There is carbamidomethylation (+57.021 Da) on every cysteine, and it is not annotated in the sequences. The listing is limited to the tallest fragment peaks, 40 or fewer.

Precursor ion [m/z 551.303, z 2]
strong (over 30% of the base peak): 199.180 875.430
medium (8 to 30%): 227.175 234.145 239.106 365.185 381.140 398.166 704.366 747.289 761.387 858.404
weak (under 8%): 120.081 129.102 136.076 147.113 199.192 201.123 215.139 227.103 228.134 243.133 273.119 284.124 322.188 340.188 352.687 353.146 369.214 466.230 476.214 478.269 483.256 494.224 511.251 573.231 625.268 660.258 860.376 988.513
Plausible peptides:
  LINGPEIMSK 99%
Backbone bonds with an ion: 8 of 9
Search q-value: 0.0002
Source protein: Transitional endoplasmic reticulum ATPase (VCP, P55072)
Residues: 268-277
Order taken from the database: P5-E6
Annotation:
- 147.113: y1
- 234.145: y2
- 365.185: y3
- 478.269: y4
- 704.366: y6
- 352.687: y6²⁺
- 761.387: y7
- 875.430: y8
- 988.513: y9
- 227.175: b2
- 129.102: y1-H2O
- 858.404: y8-NH3
- 199.180: a2
- 215.139: internal EI-CO
- 227.103: internal PE
- 228.134: internal IN
- 243.133: internal EI
- 284.124: internal GPE
- 340.188: internal PEI
- 398.166: internal NGPE

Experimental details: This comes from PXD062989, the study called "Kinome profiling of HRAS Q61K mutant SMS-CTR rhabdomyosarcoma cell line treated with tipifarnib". Sample species: Homo sapiens. Sample conditions: strain: SMS-CTR; material: rhabdomyosarcoma cell line; genotype: HRAS Q61K mutant; extract: multiplexed kinase inhibitor bead enrichment. Proteolysis was carried out with trypsin. Instrument: Q Exactive HF (fragmentation by HCD).